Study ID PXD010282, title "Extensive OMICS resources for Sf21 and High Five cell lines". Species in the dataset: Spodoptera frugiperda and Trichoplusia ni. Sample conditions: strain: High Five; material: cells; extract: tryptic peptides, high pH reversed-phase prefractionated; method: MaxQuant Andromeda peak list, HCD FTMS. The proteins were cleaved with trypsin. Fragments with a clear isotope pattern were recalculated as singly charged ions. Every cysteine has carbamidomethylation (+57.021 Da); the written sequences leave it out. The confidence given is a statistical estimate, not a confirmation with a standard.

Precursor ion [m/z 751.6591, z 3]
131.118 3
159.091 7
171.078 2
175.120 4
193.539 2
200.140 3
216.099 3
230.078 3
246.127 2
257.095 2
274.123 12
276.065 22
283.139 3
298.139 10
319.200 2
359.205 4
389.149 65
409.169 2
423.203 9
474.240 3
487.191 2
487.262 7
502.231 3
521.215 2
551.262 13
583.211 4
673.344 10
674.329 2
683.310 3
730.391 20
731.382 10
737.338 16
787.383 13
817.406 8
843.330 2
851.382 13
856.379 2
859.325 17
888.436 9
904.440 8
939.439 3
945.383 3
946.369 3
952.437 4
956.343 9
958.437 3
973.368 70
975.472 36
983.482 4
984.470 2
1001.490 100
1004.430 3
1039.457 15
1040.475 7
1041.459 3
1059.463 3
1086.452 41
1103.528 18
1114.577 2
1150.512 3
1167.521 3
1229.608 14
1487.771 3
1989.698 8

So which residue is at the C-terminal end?
It is arginine (R).

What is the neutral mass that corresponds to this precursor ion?
Mass (neutral) 2251.955 Da, computed as (m/z − 1.00728) × 3.

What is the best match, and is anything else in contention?
1. NDTDHFENIQSTNWQTM[+15.9949]R 99%

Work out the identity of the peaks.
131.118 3 ?
159.091 7 W immonium
171.078 2 ?
175.120 4 y1
193.539 2 ?
200.140 3 ?
216.099 3 ?
230.078 3 b2
246.127 2 ?
257.095 2 ?
274.123 12 ?
276.065 22 ?
283.139 3 ?
298.139 10 ?
319.200 2 ?
359.205 4 y3-CH4SO
389.149 65 ?
409.169 2 ?
423.203 9 y3
474.240 3 ?
487.191 2 b8++
487.262 7 y4-CH4SO
502.231 3 ?
521.215 2 ?
551.262 13 y4
583.211 4 b5
673.344 10 y5-CH4SO
674.329 2 ?
683.310 3 ?
730.391 20 ?
731.382 10 ?
737.338 16 y5
787.383 13 y6-CH4SO
817.406 8 ?
843.330 2 ?
851.382 13 y6
856.379 2 ?
859.325 17 b7
888.436 9 y7-CH4SO
904.440 8 ?
939.439 3 ?
945.383 3 ?
946.369 3 ?
952.437 4 y7
956.343 9 b8-NH3
958.437 3 ?
973.368 70 b8
975.472 36 y8-CH4SO
983.482 4 ?
984.470 2 ?
1001.490 100 ?
1004.430 3 ?
1039.457 15 y8
1040.475 7 ?
1041.459 3 ?
1059.463 3 ?
1086.452 41 b9
1103.528 18 y9-CH4SO
1114.577 2 ?
1150.512 3 y9-NH3
1167.521 3 y9
1229.608 14 ?
1487.771 3 ?
1989.698 8 ?

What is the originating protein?
Glutamate--cysteine ligase (LOC118262750, A0A9R0CV58, Spodoptera frugiperda), residues 424 to 441 (other genes whose proteins hold it: 2).